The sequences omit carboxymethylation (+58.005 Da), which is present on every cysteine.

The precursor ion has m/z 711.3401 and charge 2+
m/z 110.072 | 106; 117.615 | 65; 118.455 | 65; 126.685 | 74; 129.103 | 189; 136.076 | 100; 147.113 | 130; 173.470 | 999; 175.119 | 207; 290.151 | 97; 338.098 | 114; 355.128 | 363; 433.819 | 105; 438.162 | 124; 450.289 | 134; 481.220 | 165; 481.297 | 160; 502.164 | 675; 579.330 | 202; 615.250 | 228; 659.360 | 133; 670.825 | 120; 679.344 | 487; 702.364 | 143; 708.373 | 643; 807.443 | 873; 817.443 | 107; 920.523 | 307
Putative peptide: [Gln->pyro-Glu]-QNEM[Oxidation]IVEEFKR (near certain, 99%)
Modified residues: cyclisation to pyroglutamate on the N-terminus and oxidation on M4
Chemical formula: C61H96N16O21S
Calculated mass: 1420.6657 Da
Cleavages seen: 7 of 10
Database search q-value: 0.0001
From protein: Uveal autoantigen with coiled-coil domains and ankyrin repeats (UACA, Q9BZF9)
Residues: 569-579
Matched peaks: 807.443 y6, 502.164 b4, 708.373 y5, 679.344 precursor-64^2, 355.128 b3, 920.523 y7, 615.250 b5, 175.119 y1, 579.330 y4, 450.289 y3, 438.162 b4-64, 338.098 b3-17

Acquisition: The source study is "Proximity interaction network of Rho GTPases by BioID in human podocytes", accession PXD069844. The sample comes from Homo sapiens. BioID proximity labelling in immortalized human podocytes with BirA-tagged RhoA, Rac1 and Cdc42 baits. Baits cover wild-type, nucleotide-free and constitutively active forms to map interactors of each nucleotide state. Sample conditions: material: immortalized podocytes, streptavidin pulldown; treatment: BioID bait Rac1; genotype: wild type. Proteins were proteolysed with trypsin. Acquisition was done on Orbitrap Fusion.